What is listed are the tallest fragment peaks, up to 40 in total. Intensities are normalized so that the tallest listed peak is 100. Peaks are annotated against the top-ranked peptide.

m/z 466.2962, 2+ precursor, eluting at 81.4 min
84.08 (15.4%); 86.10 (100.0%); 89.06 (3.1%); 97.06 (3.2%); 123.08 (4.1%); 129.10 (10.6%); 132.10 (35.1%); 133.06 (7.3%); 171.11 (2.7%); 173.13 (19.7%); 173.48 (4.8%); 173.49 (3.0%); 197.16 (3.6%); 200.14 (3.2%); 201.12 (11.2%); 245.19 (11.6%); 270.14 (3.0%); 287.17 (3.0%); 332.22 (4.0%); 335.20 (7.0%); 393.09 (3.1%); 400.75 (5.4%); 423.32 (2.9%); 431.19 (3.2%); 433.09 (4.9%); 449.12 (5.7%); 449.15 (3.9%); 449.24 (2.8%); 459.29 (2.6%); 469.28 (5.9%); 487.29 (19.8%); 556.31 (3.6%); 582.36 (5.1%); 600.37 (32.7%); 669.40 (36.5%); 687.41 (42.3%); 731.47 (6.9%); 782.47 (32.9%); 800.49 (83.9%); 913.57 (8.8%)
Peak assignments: 84.08: Imm-K-17; 86.10: Imm-L/I; 132.10: y1; 173.13: internal SL-28; 200.14: b2; 201.12: internal SL; 245.19: y2; 270.14: b3-17; 287.17: b3; 332.22: y3; 335.20: b7-18^2; 400.75: b8^2; 459.29: a5; 469.28: b5-18; 487.29: b5; 582.36: b6-18; 600.37: b6; 669.40: b7-18; 687.41: b7; 782.47: b8-18; 800.49: b8
Best candidate: KASSLISLL [0.99]
Chemical formula: C42H78N10O13
Calculated mass: 930.5750 Da
Intensity explained: 84%
Bonds covered: 6 of 8
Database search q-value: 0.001
From protein: Eukaryotic translation initiation factor 4 gamma 2 (EIF4G2, P78344)
Taxon: Homo sapiens
Observed mass: 930.578 Da

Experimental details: The sample comes from Homo sapiens. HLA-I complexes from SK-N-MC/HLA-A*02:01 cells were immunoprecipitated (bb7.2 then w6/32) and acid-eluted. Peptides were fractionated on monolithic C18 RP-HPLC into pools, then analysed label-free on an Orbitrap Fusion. Recorded for this sample: run type: fraction series; strain: SK-N-MC expressing HLA-A*02:01; material: cells; health: Ewing sarcoma; treatment: untreated; extract: HLA class I peptides (bb7.2 immunoprecipitation); fraction: 5. A protease was not used on the sample before the peptides were measured. MS/MS acquired on Orbitrap Fusion.